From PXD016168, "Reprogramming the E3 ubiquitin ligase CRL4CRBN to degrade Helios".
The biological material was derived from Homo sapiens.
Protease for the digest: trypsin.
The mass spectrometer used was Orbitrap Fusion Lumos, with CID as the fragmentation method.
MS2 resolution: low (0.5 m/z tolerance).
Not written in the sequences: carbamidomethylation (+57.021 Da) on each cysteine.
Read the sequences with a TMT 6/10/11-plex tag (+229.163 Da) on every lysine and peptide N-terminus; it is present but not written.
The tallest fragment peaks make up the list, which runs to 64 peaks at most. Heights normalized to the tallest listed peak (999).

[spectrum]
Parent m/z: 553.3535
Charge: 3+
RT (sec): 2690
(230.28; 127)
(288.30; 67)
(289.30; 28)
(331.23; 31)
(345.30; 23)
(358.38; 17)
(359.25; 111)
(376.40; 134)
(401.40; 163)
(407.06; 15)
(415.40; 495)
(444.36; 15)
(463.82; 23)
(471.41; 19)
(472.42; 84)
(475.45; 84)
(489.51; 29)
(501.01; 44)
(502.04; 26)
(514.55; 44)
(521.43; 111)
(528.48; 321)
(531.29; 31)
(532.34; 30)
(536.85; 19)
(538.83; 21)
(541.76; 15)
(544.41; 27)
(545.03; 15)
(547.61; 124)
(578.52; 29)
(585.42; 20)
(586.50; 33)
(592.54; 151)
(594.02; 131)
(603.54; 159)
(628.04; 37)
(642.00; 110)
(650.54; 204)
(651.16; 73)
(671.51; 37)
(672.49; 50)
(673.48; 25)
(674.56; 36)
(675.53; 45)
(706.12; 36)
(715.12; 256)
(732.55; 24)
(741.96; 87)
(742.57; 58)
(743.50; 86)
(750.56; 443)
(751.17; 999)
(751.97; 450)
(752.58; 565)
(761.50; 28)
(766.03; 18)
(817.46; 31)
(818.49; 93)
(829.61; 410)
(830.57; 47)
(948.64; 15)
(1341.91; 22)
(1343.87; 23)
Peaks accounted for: 376.40 y1 | 475.45 y2 | 603.54 y3 | 732.55 y4 | 594.02 y6^2 | 650.54 y7^2 | 359.25 b1 | 472.42 b2 | 463.82 b4^2 | 528.48 b5^2 | 592.54 b6^2 | 358.38 y1-18 | 586.50 y3-17 | 331.23 a1 | 444.36 a2 | 415.40 y5^2 or b3^2 | 829.61 y5 or b3 | 547.61 precursor-18^3
Match: ELKPEQVK (prob. 99%)
Calculated mass: 1657.0383 Da
Error: +0.2 ppm
Bond coverage: 6 of 7
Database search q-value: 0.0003
From protein: Spastin (SPAST, Q9UBP0)
Location: 563-570
Species: Homo sapiens